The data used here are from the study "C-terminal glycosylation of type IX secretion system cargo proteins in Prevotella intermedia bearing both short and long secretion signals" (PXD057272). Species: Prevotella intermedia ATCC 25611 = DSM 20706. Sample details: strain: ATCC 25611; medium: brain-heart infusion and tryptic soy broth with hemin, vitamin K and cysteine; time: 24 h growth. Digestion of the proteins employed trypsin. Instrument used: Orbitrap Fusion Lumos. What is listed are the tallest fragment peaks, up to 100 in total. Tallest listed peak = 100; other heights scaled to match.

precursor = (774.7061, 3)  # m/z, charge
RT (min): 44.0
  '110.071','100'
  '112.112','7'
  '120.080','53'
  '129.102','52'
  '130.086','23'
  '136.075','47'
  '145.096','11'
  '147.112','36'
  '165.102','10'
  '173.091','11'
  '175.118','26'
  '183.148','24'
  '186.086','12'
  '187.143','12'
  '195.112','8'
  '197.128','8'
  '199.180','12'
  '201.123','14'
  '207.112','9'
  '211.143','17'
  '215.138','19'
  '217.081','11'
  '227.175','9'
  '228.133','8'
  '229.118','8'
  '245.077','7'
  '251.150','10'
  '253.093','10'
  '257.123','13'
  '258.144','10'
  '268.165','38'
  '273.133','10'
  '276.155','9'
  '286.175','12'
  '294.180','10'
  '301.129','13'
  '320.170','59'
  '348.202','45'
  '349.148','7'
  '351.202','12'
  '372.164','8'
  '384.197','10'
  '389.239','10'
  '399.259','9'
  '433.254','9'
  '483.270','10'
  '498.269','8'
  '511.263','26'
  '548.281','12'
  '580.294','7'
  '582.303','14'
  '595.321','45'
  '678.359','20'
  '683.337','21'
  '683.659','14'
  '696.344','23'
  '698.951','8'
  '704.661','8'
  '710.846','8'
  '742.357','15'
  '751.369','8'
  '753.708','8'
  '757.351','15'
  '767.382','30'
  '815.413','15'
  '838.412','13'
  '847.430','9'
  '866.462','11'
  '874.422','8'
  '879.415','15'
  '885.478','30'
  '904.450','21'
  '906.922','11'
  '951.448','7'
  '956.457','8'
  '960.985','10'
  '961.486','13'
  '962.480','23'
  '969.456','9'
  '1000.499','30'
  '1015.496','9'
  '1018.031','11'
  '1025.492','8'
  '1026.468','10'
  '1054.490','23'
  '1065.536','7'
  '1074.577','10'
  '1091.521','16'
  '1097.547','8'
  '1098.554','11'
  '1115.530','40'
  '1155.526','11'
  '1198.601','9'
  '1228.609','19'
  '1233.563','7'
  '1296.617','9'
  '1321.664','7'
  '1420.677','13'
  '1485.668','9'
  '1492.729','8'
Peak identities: immonium H 110.071, immonium F 120.080, y1-18 129.102, immonium Y 136.075, y5 595.321, b3 348.202, y1 147.112, b7 767.382, b4 511.263, a2 183.148, b10 1054.490, y1-17 130.086, b6 696.344, y8-64 962.480, y6-64 678.359, b2 211.143, y9-64 1091.521, y7-64 815.413, y6 742.357, y7 879.415, b5 582.303, b8 838.412, ANA internal 257.123, y12-64 1420.677, y3 351.202, y9 1155.526, y2 294.180, a4 483.270, b7^2 384.197, b12 1296.617, y18^3 704.661, y4 498.269, AHY internal 372.164, YAN internal 349.148, a1 112.112
Likeliest peptide: [+26.0157]-LAHYANAATDIEFHM[+15.9949]PFGFK (prob. 0.85)
Monoisotopic mass: 2321.0939 Da
Precursor error: +1.1 ppm
Intensity explained: 49%
Species: Prevotella intermedia
Precursor neutral mass: 2321.096 Da